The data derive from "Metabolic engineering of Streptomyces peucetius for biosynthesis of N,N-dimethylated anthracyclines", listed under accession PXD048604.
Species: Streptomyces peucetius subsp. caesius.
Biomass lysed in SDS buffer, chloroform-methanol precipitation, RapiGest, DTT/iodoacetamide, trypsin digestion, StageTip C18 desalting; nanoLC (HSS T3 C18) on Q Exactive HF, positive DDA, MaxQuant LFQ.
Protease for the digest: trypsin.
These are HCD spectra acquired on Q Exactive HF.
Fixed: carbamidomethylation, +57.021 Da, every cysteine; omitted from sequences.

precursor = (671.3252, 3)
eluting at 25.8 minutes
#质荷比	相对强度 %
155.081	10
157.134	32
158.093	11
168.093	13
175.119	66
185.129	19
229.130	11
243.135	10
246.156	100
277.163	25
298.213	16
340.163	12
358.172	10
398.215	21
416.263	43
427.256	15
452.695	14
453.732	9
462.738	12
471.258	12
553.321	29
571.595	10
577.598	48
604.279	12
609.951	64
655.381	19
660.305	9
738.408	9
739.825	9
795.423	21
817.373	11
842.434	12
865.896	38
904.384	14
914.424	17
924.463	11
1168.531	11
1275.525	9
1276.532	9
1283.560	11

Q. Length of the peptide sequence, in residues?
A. 20 amino acid residues.

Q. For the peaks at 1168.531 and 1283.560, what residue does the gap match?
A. The residue matching the gap of 115.029 is aspartate (D), residue mass 115.027.

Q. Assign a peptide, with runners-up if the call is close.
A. ALPPGVGHDEDEGGQHGAIR 98%

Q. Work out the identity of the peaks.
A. 175.119 y1, 609.951 y18³⁺, 577.598 y17³⁺, 416.263 y4, 865.896 y17²⁺, 157.134 a2, 553.321 y5, 277.163 y5²⁺, 795.423 y8, 398.215 y8²⁺, 185.129 b2, 914.424 y18²⁺, 462.738 y9²⁺, 1283.560 y12, 158.093 y1-NH3, 817.373 y16²⁺, 1168.531 y11, 924.463 y9, 155.081 int PG, 738.408 y7, 453.732 y9-H2O²⁺